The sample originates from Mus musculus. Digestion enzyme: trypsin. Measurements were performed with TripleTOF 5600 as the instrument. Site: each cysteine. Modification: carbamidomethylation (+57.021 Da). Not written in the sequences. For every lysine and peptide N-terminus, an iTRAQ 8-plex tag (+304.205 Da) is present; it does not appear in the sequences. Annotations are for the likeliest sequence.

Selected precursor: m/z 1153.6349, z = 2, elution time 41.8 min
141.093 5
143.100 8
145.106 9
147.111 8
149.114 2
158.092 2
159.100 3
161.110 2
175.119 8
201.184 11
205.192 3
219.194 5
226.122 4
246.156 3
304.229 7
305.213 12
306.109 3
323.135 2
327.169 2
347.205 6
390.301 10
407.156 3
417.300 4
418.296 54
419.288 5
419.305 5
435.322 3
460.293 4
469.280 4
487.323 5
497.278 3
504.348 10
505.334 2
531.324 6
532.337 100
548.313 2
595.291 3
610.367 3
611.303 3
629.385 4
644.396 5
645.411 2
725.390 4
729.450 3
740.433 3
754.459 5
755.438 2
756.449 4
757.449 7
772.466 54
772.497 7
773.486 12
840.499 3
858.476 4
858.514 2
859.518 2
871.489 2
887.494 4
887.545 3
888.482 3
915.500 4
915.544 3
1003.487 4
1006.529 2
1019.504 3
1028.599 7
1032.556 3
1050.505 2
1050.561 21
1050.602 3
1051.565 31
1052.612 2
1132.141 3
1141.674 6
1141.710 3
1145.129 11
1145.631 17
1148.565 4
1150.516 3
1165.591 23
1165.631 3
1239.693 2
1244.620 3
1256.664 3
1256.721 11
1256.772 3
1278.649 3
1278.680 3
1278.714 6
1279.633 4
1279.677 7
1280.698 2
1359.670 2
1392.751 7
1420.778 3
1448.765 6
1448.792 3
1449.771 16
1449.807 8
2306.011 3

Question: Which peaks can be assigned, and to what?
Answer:
- 158.092: y1-NH3
- 175.119: y1
- 246.156: y2
- 305.213: whole tag
- 327.169: PQT internal
- 347.205: y3
- 390.301: a1
- 407.156: YDQ internal
- 418.296: b1
- 460.293: y4
- 504.348: a2
- 531.324: y5
- 532.337: b2
- 629.385: b3
- 740.433: b4-NH3
- 754.459: y7-H2O
- 755.438: y7-NH3
- 757.449: b4
- 772.466: y7
- 840.499: b5-H2O
- 858.514: b5
- 859.518: b5 13C
- 887.494: y8
- 1028.599: b7
- 1032.556: y9-H2O
- 1050.561: y9
- 1141.674: b8
- 1145.129: precursor-NH3++
- 1145.631: precursor-NH3++ 13C
- 1148.565: y10-NH3
- 1165.591: y10
- 1239.693: b9-NH3
- 1256.721: b9
- 1278.680: y11
- 1448.765: y13

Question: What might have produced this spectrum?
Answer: LNPQTGLIDYDQLALTAR
How sure: confident, 99%

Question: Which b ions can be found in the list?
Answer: b1, b2, b3, b4, b5, b7, b8 and b9.

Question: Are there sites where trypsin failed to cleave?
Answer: None present.

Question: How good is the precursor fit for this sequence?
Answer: From the calculated m/z, 1153.6365, an error of -1.4 ppm follows.